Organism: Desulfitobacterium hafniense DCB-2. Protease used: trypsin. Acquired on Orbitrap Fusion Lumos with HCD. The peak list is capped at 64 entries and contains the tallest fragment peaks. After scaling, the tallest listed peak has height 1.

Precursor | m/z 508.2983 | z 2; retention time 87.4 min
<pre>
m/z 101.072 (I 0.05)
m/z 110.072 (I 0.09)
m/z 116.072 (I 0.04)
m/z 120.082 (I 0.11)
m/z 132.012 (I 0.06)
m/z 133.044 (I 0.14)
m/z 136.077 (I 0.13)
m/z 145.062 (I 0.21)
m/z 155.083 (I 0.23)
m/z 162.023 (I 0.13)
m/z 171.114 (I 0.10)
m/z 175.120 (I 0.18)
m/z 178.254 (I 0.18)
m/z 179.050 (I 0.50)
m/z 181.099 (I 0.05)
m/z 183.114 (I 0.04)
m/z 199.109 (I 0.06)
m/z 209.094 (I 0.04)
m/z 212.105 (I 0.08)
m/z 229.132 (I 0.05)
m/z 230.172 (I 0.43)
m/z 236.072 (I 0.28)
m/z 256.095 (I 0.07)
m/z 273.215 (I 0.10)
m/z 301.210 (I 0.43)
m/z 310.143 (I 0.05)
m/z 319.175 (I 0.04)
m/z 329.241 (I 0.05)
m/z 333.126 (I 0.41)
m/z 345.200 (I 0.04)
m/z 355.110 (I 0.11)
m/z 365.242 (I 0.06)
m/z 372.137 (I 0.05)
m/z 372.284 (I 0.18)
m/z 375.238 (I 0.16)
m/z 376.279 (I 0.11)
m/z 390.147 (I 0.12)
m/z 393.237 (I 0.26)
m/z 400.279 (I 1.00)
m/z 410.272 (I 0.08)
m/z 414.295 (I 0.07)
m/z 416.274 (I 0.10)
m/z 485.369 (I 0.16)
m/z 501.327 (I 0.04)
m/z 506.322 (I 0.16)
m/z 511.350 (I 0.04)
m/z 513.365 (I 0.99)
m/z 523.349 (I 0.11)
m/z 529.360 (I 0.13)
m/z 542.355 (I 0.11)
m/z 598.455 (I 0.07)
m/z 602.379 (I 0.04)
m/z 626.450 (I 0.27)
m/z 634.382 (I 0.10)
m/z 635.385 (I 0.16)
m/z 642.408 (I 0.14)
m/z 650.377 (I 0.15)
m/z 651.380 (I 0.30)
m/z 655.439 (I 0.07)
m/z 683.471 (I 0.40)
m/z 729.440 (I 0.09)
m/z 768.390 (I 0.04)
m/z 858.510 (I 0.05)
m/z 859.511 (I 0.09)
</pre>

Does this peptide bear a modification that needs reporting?
Yes. Reportable: a TMT 6/10/11-plex tag on the N-terminus and carbamidomethylation on C8.

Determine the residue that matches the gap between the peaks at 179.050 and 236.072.
The spacing comes out at 57.022. That corresponds to glycine (G), residue mass 57.021.

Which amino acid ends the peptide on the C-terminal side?
The residue is cysteine (C).

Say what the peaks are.
179.050 [y1]; 236.072 [y2]; 333.126 [y3]; 390.147 [y4]; 301.210 [b1]; 400.279 [b2]; 513.365 [b3]; 626.450 [b4]; 683.471 [b5]; 372.137 [y4-H2O]; 273.215 [a1]; 372.284 [a2]; 485.369 [a3]; 598.455 [a4]; 155.083 [int(GP)]; 171.114 [int(IG)]; 212.105 [int(GPG)]; 133.044 [C(cam) immonium]; 230.172 [tag ion]

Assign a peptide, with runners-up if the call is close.
[+229.1629]-AVIIGPGC[+57.0215]
P(correct): 99%

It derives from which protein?
Electron transfer flavoprotein alpha/beta-subunit (Dhaf_2775, B8FX80), residues 2 to 9.

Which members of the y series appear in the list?
y1, y2, y3 and y4.